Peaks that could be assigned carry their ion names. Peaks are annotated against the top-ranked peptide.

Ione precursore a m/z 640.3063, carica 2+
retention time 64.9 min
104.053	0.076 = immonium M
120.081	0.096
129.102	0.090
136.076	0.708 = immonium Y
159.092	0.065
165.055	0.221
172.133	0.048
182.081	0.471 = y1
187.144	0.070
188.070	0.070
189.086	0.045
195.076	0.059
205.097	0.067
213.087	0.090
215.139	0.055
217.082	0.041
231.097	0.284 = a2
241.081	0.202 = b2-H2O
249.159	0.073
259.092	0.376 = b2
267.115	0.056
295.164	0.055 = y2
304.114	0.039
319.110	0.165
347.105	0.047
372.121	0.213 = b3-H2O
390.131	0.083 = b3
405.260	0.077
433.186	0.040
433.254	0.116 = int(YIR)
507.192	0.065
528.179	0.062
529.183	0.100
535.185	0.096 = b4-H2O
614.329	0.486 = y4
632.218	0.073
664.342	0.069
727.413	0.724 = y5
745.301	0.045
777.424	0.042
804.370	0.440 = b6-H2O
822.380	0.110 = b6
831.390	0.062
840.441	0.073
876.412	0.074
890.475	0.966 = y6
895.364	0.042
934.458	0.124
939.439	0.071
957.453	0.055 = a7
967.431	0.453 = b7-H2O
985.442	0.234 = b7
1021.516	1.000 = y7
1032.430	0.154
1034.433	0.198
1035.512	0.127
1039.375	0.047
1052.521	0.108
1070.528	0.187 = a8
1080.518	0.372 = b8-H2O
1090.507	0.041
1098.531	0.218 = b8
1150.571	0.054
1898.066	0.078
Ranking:
- EEMYIRYLY (99%)
Modified residues: none
Chemical formula: C60H86N12O17S
Calculated mass: 1278.5955 Da
Precursor mass error: +2.0 ppm
Share of listed intensity explained: 71%
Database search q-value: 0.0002
Observed mass: 1278.598 Da
Order not shown by the fragments: none

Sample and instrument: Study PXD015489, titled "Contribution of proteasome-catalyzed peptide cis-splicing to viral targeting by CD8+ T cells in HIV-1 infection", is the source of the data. Source species: Homo sapiens. Sample details: strain: C8166; material: T cell line cells; treatment: uninfected; extract: HLA class I-bound peptides (W6/32 immunoprecipitation). Measurement was carried out with no protease digestion. The instrument in this experiment was Orbitrap Fusion Lumos.